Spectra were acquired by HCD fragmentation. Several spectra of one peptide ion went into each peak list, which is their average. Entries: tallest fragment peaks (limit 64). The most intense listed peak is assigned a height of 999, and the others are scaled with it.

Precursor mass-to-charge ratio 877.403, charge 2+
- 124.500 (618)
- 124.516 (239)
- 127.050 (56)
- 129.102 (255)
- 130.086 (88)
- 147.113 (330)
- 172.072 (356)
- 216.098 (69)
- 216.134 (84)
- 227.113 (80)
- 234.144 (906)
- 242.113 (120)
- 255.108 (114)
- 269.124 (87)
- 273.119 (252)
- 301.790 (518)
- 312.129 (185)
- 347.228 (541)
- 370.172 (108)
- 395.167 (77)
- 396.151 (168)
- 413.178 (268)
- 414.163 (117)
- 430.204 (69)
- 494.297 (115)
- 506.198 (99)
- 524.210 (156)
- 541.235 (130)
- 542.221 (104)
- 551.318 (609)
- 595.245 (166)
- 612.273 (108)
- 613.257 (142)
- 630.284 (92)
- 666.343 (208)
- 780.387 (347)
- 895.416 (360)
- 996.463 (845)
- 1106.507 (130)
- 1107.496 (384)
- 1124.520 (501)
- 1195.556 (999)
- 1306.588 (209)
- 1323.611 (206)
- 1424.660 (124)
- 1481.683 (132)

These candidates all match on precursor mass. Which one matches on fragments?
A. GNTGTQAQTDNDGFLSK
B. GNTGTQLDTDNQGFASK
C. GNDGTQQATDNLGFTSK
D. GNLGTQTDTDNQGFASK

A
b and y ions that find a matching peak: 17 for A, 8 for B, 3 for C and 3 for D.

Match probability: 99%
Interpreted peaks: 147.113 -> y1 +K, 234.144 -> y2 +S, 347.228 -> y3 +L, 494.297 -> y4 +F, 551.318 -> y5 +G, 666.343 -> y6 +D, 780.387 -> y7 +N, 895.416 -> y8 +D, 996.463 -> y9 +T, 1124.520 -> y10 +Q, 1195.556 -> y11 +A, 1323.611 -> y12 +Q, 1424.660 -> y13 +T, 1481.683 -> y14 +G, 172.072 -> b2 +GN, 273.119 -> b3 +T, 630.284 -> b7, 129.102 -> y1-H2O, 130.086 -> y1-NH3, 216.134 -> y2-H2O, 1106.507 -> y10-H2O, 1107.496 -> y10-NH3, 1306.588 -> y12-NH3, 255.108 -> b3-H2O, 312.129 -> b4-H2O, 413.178 -> b5-H2O, 414.163 -> b5-NH3, 541.235 -> b6-H2O, 542.221 -> b6-NH3, 612.273 -> b7-H2O, 613.257 -> b7-NH3, 216.098 -> internal NT